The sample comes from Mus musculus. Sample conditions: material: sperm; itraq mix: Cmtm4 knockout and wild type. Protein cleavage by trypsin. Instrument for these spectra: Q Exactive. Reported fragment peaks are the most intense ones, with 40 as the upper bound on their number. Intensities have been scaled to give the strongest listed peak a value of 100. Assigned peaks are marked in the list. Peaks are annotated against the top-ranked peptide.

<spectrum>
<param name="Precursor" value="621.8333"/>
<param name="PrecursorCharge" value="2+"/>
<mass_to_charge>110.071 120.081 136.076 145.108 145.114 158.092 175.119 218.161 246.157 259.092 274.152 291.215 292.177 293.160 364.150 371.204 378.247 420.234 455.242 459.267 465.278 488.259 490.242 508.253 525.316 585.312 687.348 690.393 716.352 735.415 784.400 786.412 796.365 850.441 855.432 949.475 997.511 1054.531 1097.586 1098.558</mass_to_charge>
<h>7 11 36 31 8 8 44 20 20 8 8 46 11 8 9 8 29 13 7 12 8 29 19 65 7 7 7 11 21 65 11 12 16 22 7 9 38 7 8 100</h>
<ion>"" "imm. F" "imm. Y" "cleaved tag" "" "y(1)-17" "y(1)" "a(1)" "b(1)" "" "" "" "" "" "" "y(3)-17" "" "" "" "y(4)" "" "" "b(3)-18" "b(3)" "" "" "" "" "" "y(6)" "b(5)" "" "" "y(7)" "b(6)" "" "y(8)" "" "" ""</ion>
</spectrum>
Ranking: {"(itraq4)-TFDLYANVR": "firm"}
Molecular formula: C54[13C]3H87N14[15N]O16; Error: -0.5 ppm; Explained intensity: 51%; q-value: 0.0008; Protein match: Isocitrate dehydrogenase [NAD] subunit alpha, mitochondrial (Idh3a, Q9D6R2); Position in protein: 117-125